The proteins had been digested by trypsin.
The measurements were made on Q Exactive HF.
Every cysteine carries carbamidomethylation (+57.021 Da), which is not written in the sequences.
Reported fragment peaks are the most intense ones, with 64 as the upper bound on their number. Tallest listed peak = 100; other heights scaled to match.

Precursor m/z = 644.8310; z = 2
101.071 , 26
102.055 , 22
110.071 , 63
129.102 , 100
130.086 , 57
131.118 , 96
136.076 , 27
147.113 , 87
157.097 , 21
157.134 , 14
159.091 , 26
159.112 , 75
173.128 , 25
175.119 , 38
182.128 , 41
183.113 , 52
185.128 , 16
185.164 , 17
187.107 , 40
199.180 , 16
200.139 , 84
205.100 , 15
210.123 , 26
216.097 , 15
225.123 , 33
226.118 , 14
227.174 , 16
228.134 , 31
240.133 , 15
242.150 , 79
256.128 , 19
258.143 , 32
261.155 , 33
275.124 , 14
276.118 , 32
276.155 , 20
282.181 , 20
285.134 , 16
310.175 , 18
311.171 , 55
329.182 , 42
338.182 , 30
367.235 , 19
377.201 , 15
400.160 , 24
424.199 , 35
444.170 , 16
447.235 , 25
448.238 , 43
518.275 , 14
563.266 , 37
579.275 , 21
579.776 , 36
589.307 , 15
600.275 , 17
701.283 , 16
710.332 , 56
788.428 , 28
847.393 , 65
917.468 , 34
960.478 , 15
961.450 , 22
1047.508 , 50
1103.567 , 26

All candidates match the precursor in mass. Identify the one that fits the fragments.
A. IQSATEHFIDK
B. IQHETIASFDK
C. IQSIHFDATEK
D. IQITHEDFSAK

Chosen: C (IQSIHFDATEK). b and y ions matched: 5 for A, 3 for B, 12 for C and 3 for D.

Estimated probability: 0.99
Annotated peaks: 147.113 -> y1, 276.155 -> y2, 377.201 -> y3, 448.238 -> y4, 563.266 -> y5, 710.332 -> y6, 847.393 -> y7, 424.199 -> y7^2+, 960.478 -> y8, 1047.508 -> y9, 242.150 -> b2, 329.182 -> b3, 129.102 -> y1-18, 130.086 -> y1-17, 258.143 -> y2-18, 579.776 -> y10-17^2+, 225.123 -> b2-17, 311.171 -> b3-18, 338.182 -> SIH internal, 400.160 -> HFD internal, 101.071 -> Imm-Q, 102.055 -> Imm-E, 110.071 -> Imm-H